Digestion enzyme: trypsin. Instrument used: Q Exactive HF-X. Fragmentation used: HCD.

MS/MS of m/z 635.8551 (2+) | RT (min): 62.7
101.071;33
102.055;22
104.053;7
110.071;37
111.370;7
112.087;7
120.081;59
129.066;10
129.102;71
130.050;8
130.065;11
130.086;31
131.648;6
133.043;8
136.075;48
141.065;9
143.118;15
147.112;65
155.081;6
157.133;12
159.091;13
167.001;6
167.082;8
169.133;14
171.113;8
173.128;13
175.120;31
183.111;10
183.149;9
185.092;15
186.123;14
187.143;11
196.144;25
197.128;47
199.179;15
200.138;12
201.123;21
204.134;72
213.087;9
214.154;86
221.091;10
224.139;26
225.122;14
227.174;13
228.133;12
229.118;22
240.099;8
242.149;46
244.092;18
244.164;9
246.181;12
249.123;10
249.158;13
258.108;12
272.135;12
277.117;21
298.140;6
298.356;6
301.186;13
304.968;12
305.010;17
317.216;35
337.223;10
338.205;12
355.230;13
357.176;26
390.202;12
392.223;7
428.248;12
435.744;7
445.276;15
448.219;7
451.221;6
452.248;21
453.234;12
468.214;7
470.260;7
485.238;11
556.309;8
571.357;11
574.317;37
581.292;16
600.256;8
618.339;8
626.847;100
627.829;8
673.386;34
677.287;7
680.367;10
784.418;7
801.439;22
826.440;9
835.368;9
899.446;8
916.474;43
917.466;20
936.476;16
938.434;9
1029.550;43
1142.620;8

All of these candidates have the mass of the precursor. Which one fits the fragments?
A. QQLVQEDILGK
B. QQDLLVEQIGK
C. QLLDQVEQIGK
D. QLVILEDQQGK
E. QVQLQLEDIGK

Candidate C: QLLDQVEQIGK. The b and y ions that match come to 4 for A, 9 for B, 12 for C, 5 for D and 5 for E.

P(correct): 99%
Ions assigned: {"y1+": 147.112, "y2+": 204.134, "y3+": 317.216, "y4+": 445.276, "y5+": 574.317, "y6+": 673.386, "y7+": 801.439, "y8+": 916.474, "y9+": 1029.550, "b2+": 242.149, "b3+": 355.230, "b4+": 470.260, "y1-H2O+": 129.102, "y1-NH3+": 130.086, "y2-H2O+": 186.123, "y4-NH3+": 428.248, "y5-H2O+": 556.309, "y7-NH3+": 784.418, "y7-H2O++": 392.223, "y8-NH3+": 899.446, "b2-H2O+": 224.139, "b2-NH3+": 225.122, "b3-H2O+": 337.223, "b3-NH3+": 338.205, "b4-H2O+": 452.248, "b4-NH3+": 453.234, "b5-NH3+": 581.292, "b6-NH3+": 680.367, "b8-H2O+": 936.476, "a1+": 101.071, "a2+": 214.154, "precursor-H2O++": 626.847, "int. IG-CO": 143.118, "int. IG": 171.113, "int. LL-CO": 199.179, "int. QV-CO": 200.138, "int. LD-CO": 201.123, "int. LL": 227.174, "int. QV": 228.133, "int. LD": 229.118, "int. EQ-H2O": 240.099, "int. DQ": 244.092, "int. EQ": 258.108, "int. LDQ": 357.176, "immonium E": 102.055}